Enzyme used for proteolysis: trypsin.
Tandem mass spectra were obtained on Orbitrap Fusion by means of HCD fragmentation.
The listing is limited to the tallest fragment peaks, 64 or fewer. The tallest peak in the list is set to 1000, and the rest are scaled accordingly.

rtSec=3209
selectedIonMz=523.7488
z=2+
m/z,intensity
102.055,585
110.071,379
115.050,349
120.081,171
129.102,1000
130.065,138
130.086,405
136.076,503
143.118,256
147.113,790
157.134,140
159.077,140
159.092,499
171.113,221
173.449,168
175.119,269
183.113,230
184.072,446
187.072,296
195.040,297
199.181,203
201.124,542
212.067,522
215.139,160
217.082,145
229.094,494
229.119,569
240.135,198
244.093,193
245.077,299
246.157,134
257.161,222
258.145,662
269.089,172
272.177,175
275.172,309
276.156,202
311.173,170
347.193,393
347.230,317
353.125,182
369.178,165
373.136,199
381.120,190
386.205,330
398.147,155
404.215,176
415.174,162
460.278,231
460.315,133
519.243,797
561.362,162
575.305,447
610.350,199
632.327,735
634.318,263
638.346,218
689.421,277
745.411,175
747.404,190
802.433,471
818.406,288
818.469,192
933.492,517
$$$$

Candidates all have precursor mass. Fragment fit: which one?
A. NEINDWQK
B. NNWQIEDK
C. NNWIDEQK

C (NNWIDEQK). Tally of matched b and y ions: 3 for A, 5 for B and 8 for C.

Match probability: 99%
Assignments:
imm(E) 102.055
y1-H2O 129.102
y1-NH3 130.086
y1 147.113
imm(W) 159.092
b2-NH3 212.067
b2 229.094
y2-H2O 257.161
y2-NH3 258.145
y2 275.172
int(DEQ) 373.136
y3-H2O 386.205
b3-NH3 398.147
y3 404.215
b3 415.174
y4 519.243
y5 632.327
y6 818.406
Another precursor seems to contribute: GGEGGIDLAEK (2+), giving b2 115.050, b3 244.093, y2 276.156, y3 347.193, y4 460.278, y5 575.305, y7 745.411, y8 802.433